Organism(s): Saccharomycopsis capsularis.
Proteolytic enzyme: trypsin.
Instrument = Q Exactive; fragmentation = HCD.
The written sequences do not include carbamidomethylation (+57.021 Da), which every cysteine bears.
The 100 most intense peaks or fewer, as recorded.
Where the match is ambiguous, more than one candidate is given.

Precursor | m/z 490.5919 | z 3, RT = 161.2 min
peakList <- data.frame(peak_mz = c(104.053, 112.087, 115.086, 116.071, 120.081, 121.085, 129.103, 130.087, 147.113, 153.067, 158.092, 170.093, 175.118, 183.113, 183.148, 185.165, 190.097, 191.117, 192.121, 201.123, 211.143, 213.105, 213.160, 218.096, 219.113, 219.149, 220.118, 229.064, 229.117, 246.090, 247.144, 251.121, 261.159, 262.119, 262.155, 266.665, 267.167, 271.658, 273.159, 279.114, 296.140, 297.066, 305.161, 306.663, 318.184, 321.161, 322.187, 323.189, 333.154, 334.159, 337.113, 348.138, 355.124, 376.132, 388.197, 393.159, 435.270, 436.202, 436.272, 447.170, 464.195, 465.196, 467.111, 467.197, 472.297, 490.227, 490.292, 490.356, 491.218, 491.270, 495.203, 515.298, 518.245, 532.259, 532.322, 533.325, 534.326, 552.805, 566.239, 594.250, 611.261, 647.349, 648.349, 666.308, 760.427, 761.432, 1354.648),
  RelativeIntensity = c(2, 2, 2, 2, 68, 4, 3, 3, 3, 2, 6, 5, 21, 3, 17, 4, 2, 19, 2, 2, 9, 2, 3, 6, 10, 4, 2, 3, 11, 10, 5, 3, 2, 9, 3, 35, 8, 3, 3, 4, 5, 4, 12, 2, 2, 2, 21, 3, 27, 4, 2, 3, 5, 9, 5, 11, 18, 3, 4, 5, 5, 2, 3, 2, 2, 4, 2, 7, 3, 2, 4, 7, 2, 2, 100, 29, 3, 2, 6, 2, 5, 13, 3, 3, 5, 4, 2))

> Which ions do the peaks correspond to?
y1 +R	175.118
y2 +F	322.187
y3 +I	435.270
y4 +P	532.322
y4^2	266.665
y5 +D	647.349
y6 +L	760.427
b2 +AF	219.113
b3 +N	333.154
b4 +M	464.195
b5 +F	611.261
y1-NH3	158.092
y4-NH3	515.298
b4-NH3	447.170
a2	191.117
a3	305.161
a4	436.202
internal PI-CO	183.148
internal VL-CO	185.165
internal LD-CO	201.123
internal PI	211.143
internal VL	213.160
internal NM-CO	218.096
internal FV-CO	219.149
internal LD	229.117
internal NM	246.090
internal FV	247.144
internal MF-CO	251.121
internal IF	261.159
internal FN	262.119
internal MF	279.114
internal FNM	393.159
internal MFVL	491.270
M immonium	104.053
R-NH3 immonium	112.087
F immonium	120.081
F immonium M+1	121.085
a2 M+1	192.121
b2 M+1	220.118
y4^2 M+1	267.167
y2 M+1	323.189
b3 M+1	334.159
y3 M+1	436.272
b4 M+1	465.196
y4 M+1	533.325
y4 M+2	534.326
y5 M+1	648.349
y6 M+1	761.432

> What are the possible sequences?
AFNMFVLDPIFR - 0.99

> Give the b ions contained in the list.
b2, b3, b4 and b5.